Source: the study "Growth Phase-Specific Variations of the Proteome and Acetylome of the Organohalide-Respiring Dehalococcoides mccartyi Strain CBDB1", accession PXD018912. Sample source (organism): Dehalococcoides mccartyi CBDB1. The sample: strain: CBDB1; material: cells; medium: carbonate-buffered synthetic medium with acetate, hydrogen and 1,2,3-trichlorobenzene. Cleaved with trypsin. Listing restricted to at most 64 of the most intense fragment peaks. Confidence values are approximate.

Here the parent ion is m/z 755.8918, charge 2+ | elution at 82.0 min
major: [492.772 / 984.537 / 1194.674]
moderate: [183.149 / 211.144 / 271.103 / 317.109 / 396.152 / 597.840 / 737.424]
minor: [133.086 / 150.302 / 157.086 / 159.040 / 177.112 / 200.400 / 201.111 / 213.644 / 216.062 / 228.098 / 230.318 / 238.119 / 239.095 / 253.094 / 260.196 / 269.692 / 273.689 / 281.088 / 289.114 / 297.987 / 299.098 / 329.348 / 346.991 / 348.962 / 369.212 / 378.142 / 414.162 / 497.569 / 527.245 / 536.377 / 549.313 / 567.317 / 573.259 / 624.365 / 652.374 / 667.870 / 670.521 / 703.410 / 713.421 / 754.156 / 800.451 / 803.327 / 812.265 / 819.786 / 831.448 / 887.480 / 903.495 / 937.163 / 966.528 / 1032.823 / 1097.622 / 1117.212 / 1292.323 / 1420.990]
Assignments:
260.196	y2 +LK
713.421	y6
800.451	y7 +S
887.480	y8 +S
984.537	y9 +P
492.772	y9++
1097.622	y10 +L
549.313	y10++
1194.674	y11 +P
597.840	y11++
159.040	b1 +(+43.01)-D
216.062	b2 +G
317.109	b3 +T
414.162	b4 +P
527.245	b5 +L
966.528	y9-H2O
667.870	y13-H2O++
299.098	b3-H2O
396.152	b4-H2O
289.114	a3
183.149	internal-PL-CO
211.144	internal-PL
369.212	internal-GTPL
567.317	internal-PENIL
Call: (+43.01)-DGTPLPSSPENILK
Probability: 90%
Calculated mass: 1509.7675 Da
Precursor error: +1.0 ppm
Intensity explained: 73%
Backbone bonds with an ion: 9 of 13
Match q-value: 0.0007
From protein: glutamine synthetase (glnA, A0A916NW37)
Neutral mass: 1509.769 Da